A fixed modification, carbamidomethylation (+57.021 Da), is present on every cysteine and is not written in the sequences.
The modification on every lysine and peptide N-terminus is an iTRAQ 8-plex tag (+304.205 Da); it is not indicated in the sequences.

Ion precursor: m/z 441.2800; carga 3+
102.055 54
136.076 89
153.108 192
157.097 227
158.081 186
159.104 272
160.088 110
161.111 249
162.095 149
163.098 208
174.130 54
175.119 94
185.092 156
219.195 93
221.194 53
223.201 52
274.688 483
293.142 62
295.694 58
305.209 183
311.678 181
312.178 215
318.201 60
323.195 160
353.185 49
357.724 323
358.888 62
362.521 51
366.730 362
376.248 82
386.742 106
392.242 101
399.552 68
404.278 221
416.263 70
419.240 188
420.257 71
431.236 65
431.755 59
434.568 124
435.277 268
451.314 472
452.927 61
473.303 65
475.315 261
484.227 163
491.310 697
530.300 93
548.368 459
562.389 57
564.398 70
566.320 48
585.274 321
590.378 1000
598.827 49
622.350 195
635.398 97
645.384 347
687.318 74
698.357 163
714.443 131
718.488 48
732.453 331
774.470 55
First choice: SVVPSPK
Est. probability: 0.99
Precursor mass error: -3.4 ppm
Share of listed intensity explained: 50%
Bonds covered: 6 of 6
Observed mass: 1320.818 Da
Fragment ions: 590.378 b3, 491.310 b2, 274.688 y2++, 451.314 y1, 548.368 y2, 366.730 y4++, 732.453 y4, 357.724 y4-H2O++, 435.277 prec-H2O+++, 157.097 int(PS-CO), 305.209 tag ion, 185.092 int(PS), 714.443 y4-H2O, 392.242 b1, 635.398 y3, 416.263 y5++, 473.303 b2-H2O, 318.201 y3++, 562.389 a3, 774.470 b5

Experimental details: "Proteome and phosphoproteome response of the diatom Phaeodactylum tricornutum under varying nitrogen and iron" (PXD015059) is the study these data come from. Organism of origin: Phaeodactylum tricornutum. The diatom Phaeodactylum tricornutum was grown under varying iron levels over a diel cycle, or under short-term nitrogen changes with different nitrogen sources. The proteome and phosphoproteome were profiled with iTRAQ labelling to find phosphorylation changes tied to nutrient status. Recorded for this sample: material: cells. The proteins were cleaved with trypsin. The instrument used was LTQ Orbitrap Velos.